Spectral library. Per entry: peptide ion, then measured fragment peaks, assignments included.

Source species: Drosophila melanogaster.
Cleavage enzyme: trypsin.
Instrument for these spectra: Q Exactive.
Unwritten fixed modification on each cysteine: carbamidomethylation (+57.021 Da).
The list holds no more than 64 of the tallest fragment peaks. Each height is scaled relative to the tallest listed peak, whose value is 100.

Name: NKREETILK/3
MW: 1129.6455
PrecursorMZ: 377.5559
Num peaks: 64
84.081 72 imm. K-NH3
86.097 100 imm. L/I
87.056 17 a1+
88.040 41
102.055 4 imm. E
129.102 65 y1-H2O+
130.086 50 y1-NH3+
147.113 52 y1+
184.108 3
187.144 7 y3++
209.092 4
215.138 4 internal TI
242.186 4 y2-H2O+
260.196 19 y2+
327.663 3
342.870 7
360.202 4
362.174 2
365.696 3
365.877 7
366.207 11
370.208 4
370.690 5 b6-H2O++
371.184 5
371.880 21 precursor-NH3+++
373.279 4 y3+
379.692 11 b6++
384.206 3
400.225 4
404.720 4
405.216 4
413.231 8
413.725 11
418.719 3
422.237 34
427.228 8 b7-H2O++
427.724 4 b7-NH3++
436.235 13 b7++
444.761 9 y7++
449.753 3
470.267 3
474.327 5 y4+
478.781 7
499.286 3
499.796 4
508.808 27 y8++
513.800 22
629.329 4
657.333 5 b5+
723.348 3
739.406 3
740.369 7 b6-H2O+
741.362 6
742.401 3
757.411 4
758.378 9 b6+
767.402 6
843.469 6 a7+
844.461 3
853.454 3 b7-H2O+
854.436 4 b7-NH3+
870.496 3 y7-H2O+
871.464 12 b7+
880.491 5
Certainty: confident

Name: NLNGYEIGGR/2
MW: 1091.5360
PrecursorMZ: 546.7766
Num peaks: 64
84.081 9
85.011 27
86.097 43 imm. L/I
87.056 15 a1+
88.040 29
92.017 39
102.055 3 imm. E
110.072 5
115.022 8
120.081 6
129.102 17
130.087 4
136.076 8 imm. Y
141.018 3
141.102 5
143.017 3
146.063 10
147.113 6
155.118 9
158.027 4
159.092 3
159.113 10
160.043 24
175.120 6 y1+
176.020 19
178.053 55
183.113 17
187.108 4
194.031 9
200.139 100 a2+
210.025 28
211.009 9
211.108 7 b2-NH3+
212.040 14
217.082 4
220.926 3
228.134 31 b2+
244.064 48
289.162 17 y3+
308.123 3
318.028 4
318.083 4
325.150 3 b3-NH3+
334.039 3
335.026 5
335.074 7
336.028 5
342.178 3 b3+
402.246 16 y4+
456.100 3
464.177 3 internal NGYE
482.221 4
513.277 4 y5-H2O+
531.291 19 y5+
578.342 5
676.325 3
694.352 9 y6+
751.373 42 y7+
803.439 5
831.373 4
848.393 18 y8-NH3+
865.417 82 y8+
971.455 4
988.488 18
Certainty: confident